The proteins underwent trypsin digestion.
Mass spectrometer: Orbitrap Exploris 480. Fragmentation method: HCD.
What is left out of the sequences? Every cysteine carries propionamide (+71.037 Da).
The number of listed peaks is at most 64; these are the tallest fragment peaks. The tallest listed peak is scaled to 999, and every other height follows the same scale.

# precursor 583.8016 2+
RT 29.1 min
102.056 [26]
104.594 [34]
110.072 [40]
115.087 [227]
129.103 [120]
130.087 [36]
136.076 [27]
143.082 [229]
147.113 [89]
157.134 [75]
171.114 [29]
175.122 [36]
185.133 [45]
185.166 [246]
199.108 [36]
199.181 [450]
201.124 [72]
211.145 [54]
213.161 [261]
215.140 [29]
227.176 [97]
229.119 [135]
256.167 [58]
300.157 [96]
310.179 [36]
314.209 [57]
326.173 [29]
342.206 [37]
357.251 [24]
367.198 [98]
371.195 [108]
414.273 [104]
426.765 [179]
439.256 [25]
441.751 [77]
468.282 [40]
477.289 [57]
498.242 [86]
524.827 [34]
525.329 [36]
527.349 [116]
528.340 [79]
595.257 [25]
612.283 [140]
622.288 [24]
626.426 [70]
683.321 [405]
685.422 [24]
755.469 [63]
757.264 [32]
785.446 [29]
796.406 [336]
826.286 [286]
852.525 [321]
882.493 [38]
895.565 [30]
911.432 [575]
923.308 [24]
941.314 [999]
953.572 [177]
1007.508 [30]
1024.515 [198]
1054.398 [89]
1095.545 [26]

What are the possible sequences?
AALDLANMGYK
Estimated confidence: confident
Other possibilities: none

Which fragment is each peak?
911.432 y8, 683.321 y6, 796.406 y7, 143.082 b2, 115.087 a2, 1024.515 y9, 612.283 y5, 129.103 y1-H2O, 371.195 b4, 367.198 y3, 300.157 internal ALD, 147.113 y1, 498.242 y4, 256.167 b3, 342.206 internal LDL, 310.179 y2, 130.087 y1-NH3, 136.076 Imm-Y, 1095.545 y10, 595.257 y5-NH3

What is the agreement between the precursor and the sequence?
Theoretical m/z = 583.7973, thus error = +7.3 ppm.

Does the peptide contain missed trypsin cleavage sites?
No site was missed.

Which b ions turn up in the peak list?
b2, b3 and b4.